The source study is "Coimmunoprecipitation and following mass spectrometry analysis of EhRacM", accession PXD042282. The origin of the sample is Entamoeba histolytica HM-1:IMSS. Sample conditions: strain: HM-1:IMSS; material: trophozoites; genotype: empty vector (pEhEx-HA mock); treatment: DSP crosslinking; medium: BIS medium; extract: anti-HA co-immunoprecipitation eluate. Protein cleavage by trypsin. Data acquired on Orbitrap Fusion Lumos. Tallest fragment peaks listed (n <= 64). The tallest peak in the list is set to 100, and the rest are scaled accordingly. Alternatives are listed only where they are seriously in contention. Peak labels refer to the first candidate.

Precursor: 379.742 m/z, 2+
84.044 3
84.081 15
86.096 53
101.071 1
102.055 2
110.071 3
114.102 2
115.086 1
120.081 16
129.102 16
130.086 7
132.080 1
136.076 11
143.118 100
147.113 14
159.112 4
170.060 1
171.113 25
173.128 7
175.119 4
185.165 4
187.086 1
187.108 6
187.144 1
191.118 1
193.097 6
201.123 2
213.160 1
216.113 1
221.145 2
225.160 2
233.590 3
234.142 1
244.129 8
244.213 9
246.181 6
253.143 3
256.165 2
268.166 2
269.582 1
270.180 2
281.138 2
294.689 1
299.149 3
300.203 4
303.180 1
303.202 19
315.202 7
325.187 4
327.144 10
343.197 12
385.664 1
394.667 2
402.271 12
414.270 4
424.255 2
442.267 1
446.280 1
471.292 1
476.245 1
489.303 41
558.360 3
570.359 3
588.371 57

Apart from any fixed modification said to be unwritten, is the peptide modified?
The answer is no.

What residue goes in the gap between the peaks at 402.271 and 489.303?
The match is serine (S): gap 87.032, residue mass 87.032.

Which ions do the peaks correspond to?
147.113 is y1, 246.181 is y2, 303.202 is y3, 402.271 is y4, 489.303 is y5, 588.371 is y6, 294.689 is y6++, 171.113 is b2, 270.180 is b3, 129.102 is y1-H2O, 130.086 is y1-NH3, 471.292 is y5-H2O, 570.359 is y6-H2O, 143.118 is a2, 159.112 is internal-VS-CO, 185.165 is internal-LV-CO, 187.108 is internal-VS, 213.160 is internal-LV, 244.129 is internal-SVG, 256.165 is internal-VGV, 343.197 is internal-VSVG, 84.081 is K-NH3 immonium, 86.096 is L/I immonium

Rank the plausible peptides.
GLVSVGVK [99%]

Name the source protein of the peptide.
Proteasome subunit alpha type (EHI_163650, C4M3U5), residues 29 to 36 (shared; other genes: 1).

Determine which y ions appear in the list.
y1, y2, y3, y4, y5 and y6.

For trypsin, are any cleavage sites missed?
No, none.

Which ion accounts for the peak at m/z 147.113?
m/z: 147.113 | Ion: y1 | Description: the last residue (K), charge 1+